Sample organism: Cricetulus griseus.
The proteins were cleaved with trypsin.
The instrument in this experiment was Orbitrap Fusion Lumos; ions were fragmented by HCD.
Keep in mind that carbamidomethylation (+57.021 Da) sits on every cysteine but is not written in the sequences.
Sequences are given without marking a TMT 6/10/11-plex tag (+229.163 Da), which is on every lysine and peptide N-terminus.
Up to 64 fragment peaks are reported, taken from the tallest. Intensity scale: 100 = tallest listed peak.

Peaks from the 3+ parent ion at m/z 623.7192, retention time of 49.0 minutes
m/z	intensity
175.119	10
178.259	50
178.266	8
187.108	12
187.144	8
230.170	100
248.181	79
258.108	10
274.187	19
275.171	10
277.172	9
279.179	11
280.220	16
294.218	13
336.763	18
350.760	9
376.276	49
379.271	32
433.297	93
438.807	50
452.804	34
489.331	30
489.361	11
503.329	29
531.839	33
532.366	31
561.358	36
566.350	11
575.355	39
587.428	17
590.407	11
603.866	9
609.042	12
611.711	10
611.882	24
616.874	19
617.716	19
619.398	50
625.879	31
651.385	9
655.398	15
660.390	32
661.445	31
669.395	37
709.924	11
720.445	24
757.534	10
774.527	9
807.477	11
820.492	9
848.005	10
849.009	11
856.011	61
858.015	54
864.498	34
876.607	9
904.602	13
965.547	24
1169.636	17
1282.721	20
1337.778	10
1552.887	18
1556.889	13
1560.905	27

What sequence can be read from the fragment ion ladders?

The precursor m/z of 623.7192 at charge 3+ translates to a neutral mass of 1868.136 Da.

The y ions, taken from the C-terminus, build up from water plus a proton (19.018):
y1 376.276: +357.258 = K(+229.16)
y2 433.297: +57.021 = G
y3 532.366: +99.069 = V
y4 619.398: +87.032 = S
y5 720.445: +101.047 = T
y6 807.477: +87.032 = S
y7 864.498: +57.021 = G
y8 965.547: +101.049 = T
y10 1169.636: +204.089 = a gap consistent with F + G
y11 1282.721: +113.085 = L/I
MH+ - last y ion: 586.42 = K(+229.16) with the terminal +229.16

The b ions, taken from the N-terminus, build up from a proton (1.007):
b1 587.428: +586.421 = K(+229.16) with the terminal +229.16
b3 757.534: +170.106 = a gap consistent with A + V, or G + L/I
b4 904.602: +147.068 = F
b 1337.778: +433.176 = a gap, not read here
Step from the last b ion to MH+ less water: 513.35 = a gap consistent with K(+229.16) + R

Joining the ladders at b 757.534 and y 1169.636: 57.02 = G

The assignment is KLGFTGSTSVGK, and calculation gives its mass as 1868.134 Da. The ladders do not distinguish L from I.

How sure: confident, 99%
Peak identities: SV internal = 187.108, intact tag = 230.170, b1++ = 294.218, b2++ = 350.760, y1+ = 376.276, b3++ = 379.271, y2+ = 433.297, b4++ = 452.804, b5++ = 503.329, b6++ = 531.839, y3+ = 532.366, b7-H2O++ = 566.350, b7++ = 575.355, b1+ = 587.428, b8-H2O++ = 616.874, parent-H2O+++ = 617.716, y4+ = 619.398, b8++ = 625.879, b9-H2O++ = 660.390, b9++ = 669.395, b10-H2O++ = 709.924, y5+ = 720.445, b3+ = 757.534, y6+ = 807.477, y7+ = 864.498, a4+ = 876.607, b4+ = 904.602, y8+ = 965.547, y10+ = 1169.636, y11+ = 1282.721, b9+ = 1337.778